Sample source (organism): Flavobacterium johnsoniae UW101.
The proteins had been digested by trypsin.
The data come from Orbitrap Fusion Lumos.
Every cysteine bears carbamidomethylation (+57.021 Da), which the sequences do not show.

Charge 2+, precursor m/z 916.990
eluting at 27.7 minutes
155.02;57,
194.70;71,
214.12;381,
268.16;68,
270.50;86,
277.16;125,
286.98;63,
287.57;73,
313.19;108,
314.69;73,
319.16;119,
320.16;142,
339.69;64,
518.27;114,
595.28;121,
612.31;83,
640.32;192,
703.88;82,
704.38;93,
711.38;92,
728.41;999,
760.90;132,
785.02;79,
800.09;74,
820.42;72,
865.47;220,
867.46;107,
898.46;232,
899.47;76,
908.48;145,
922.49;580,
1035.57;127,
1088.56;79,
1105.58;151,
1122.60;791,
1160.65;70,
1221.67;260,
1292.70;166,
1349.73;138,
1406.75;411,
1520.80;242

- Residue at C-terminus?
  R, that is, arginine.

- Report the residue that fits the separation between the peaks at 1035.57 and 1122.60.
  gap=87.03; residue=serine (S); residue mass=87.03

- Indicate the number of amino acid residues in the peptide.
  It contains 20 residues.

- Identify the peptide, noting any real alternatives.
  VNVNGGAVSLGHPLGASGAR (99%)

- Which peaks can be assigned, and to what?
  y6 = 518.27; y8 = 728.41; y9 = 865.47; y10 = 922.49; y11 = 1035.57; y12 = 1122.60; y13 = 1221.67; y14 = 1292.70; y15 = 1349.73; y16 = 1406.75; y16(2+) = 703.88; y17 = 1520.80; y17(2+) = 760.90; y19(2+) = 867.46; b2 = 214.12; b3 = 313.19; b7 = 612.31; b8 = 711.38; b12 = 1105.58; b7-NH3 = 595.28; p-NH3(2+) = 908.48; internal PLG = 268.16; y16(2+)+i = 704.38

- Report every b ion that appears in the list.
  b2, b3, b7, b8 and b12.

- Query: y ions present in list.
  y6, y8, y9, y10, y11, y12, y13, y14, y15, y16, y17 and y19.